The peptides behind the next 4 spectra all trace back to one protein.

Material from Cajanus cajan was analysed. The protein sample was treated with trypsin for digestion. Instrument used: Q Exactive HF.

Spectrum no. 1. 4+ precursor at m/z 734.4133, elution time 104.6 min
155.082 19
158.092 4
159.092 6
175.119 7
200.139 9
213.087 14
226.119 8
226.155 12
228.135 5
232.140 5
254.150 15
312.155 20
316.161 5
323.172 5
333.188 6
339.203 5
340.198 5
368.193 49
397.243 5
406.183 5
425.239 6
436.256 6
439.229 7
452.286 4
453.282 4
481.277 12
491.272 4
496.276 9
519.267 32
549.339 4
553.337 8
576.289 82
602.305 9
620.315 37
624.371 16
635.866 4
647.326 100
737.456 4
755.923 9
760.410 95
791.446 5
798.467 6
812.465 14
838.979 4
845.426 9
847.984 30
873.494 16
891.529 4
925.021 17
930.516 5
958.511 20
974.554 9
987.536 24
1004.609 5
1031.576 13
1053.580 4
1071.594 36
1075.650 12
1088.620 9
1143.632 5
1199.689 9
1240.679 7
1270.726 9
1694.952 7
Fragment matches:
* 175.119 = y1+ +R
* 232.140 = y2+ +G
* 333.188 = y3+ +T
* 576.289 = y5+ +GW
* 647.326 = y6+ +A
* 760.410 = y7+ +L
* 873.494 = y8+ +I
* 987.536 = y9+ +N
* 1143.632 = y11+ +GV
* 1240.679 = y12+ +P
* 155.082 = b2+ +GP
* 406.183 = b4+ +NH
* 519.267 = b5+ +L
* 620.315 = b6+ +T
* 845.426 = b8+ +PQ
* 958.511 = b9+ +I
* 1071.594 = b10+ +L
* 1199.689 = b11+ +K
* 755.923 = b14++ +PDV
* 812.465 = b15++ +I
* 1694.952 = b16+ +A
* 847.984 = b16++
* 925.021 = b18++ +PG
* 974.554 = b19++ +V
* 1031.576 = b20++ +N
* 158.092 = y1-NH3+
* 316.161 = y3-NH3+
* 602.305 = b6-H2O+
* 1053.580 = b10-H2O+
* 838.979 = b16-H2O++
* 491.272 = a5+
* 930.516 = a9+
* 200.139 = internal NI-CO
* 213.087 = internal PD
* 226.119 = internal PQ
* 226.155 = internal KP
* 228.135 = internal NI
* 254.150 = internal PGV
* 312.155 = internal PDV
* 339.203 = internal PQI
* 368.193 = internal PGVN
* 425.239 = internal PDVI
* 452.286 = internal PQIL
* 481.277 = internal PGVNI
* 496.276 = internal PDVIA
* 159.092 = imm W
ID: GPNHLTPQILKPDVIAPGVNILAGWTGR, probability 99%

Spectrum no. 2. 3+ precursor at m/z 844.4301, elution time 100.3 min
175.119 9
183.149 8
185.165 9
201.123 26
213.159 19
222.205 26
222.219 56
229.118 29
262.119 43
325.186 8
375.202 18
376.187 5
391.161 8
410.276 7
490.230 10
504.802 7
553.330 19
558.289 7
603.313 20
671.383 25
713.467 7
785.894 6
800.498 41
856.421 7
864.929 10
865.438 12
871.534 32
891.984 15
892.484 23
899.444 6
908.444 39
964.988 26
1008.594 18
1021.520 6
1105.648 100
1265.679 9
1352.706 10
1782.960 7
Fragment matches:
* 175.119 = y1+ +R
* 713.467 = y7+
* 800.498 = y8+ +S
* 871.534 = y9+ +A
* 1008.594 = y10+ +H
* 504.802 = y10++
* 1105.648 = y11+ +P
* 553.330 = y11++
* 1265.679 = y12+ +C(cam)
* 1352.706 = y13+ +S
* 785.894 = y15++ +SM
* 864.929 = y17++ +GT
* 908.444 = y18++ +S
* 964.988 = y19++ +I
* 1021.520 = y20++ +I
* 229.118 = b2+ +VE
* 376.187 = b3+ +F
* 490.230 = b4+ +N
* 603.313 = b5+ +I
* 856.421 = y17-NH3++
* 899.444 = y18-H2O++
* 201.123 = a2+
* 262.119 = internal FN
* 375.202 = internal FNI
* 391.161 = internal EFN
* 865.438 = y17++ 13C
ID: VEFNIISGTSMSC(cam)PHASGIAALLR, probability 99%

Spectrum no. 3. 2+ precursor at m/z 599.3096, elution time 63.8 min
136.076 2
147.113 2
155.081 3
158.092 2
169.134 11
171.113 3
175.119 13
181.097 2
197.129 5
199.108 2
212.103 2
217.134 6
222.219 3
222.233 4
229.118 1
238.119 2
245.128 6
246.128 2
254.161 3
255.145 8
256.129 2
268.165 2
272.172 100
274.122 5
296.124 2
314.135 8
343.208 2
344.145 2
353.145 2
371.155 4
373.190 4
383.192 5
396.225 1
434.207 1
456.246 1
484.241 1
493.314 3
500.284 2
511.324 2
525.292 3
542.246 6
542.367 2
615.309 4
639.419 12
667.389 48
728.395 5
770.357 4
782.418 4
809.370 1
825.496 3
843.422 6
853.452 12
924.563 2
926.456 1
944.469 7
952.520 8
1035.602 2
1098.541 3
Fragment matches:
* 175.119 = y1+ +R
* 272.172 = y2+ +P
* 500.284 = y4+ +LD
* 615.309 = y5+ +D
* 728.395 = y6+ +L
* 843.422 = y7+ +D
* 944.469 = y8+ +T
* 1098.541 = y10+ +GP
* 926.456 = b9+
* 158.092 = y1-NH3+
* 254.161 = y2-H2O+
* 255.145 = y2-NH3+
* 155.081 = internal GP
* 171.113 = internal PT-CO
* 181.097 = internal PT-H2O
* 199.108 = internal PT
* 229.118 = internal DL
* 238.119 = internal GPT-H2O
* 256.129 = internal GPT
* 296.124 = internal PTD-H2O
* 314.135 = internal PTD
* 344.145 = internal DLD
* 371.155 = internal GPTD
* 542.246 = internal PTDLD
ID: VGPTDLDLDPR, probability 99%
Another precursor seems to contribute: FPVADPNLAPR, 2+, precursor 598.82. Ions: b2+ 245.128, y3+ 343.208, y6+ 667.389, y7+ 782.418, y8+ 853.452, y9+ 952.520

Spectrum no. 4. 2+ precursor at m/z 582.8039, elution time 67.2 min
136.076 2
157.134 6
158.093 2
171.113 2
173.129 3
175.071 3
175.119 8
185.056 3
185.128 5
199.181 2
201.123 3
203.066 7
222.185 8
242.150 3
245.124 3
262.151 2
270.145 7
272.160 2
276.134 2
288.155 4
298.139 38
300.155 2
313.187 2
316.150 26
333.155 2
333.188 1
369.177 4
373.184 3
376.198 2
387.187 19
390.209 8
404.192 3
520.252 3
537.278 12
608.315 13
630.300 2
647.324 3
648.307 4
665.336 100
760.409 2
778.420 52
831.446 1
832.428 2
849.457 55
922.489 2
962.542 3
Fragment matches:
* 175.119 = y1+ +R
* 262.151 = y2+ +S
* 333.188 = y3+ +A
* 390.209 = y4+ +G
* 537.278 = y5+ +F
* 608.315 = y6+ +A
* 665.336 = y7+ +G
* 778.420 = y8+ +I
* 849.457 = y9+ +A
* 962.542 = y10+ +I
* 203.066 = b2+ +DS
* 316.150 = b3+ +I
* 387.187 = b4+ +A
* 158.093 = y1-NH3+
* 245.124 = y2-NH3+
* 373.184 = y4-NH3+
* 520.252 = y5-NH3+
* 647.324 = y7-H2O+
* 648.307 = y7-NH3+
* 760.409 = y8-H2O+
* 831.446 = y9-H2O+
* 185.056 = b2-H2O+
* 298.139 = b3-H2O+
* 369.177 = b4-H2O+
* 175.071 = a2+
* 288.155 = a3+
* 157.134 = internal IA-CO
* 171.113 = internal IG
* 173.129 = internal SI-CO
* 185.128 = internal IA
* 201.123 = internal SI
* 242.150 = internal AIG
* 272.160 = internal SIA
* 276.134 = internal GAF
* 313.187 = internal AIGA
* 333.155 = internal GAFG
ID: DSIAIGAFGASR, probability 99%

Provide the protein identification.
Subtilisin-like protease (KK1_027735, A0A151S6P4).

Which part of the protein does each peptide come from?
DSIAIGAFGASR (291-302), GPNHLTPQILKPDVIAPGVNILAGWTGR (489-516), VGPTDLDLDPR (517-527), VEFNIISGTSMSCPHASGIAALLR (529-552).

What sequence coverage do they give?
75 of the 765 residues, or 10%.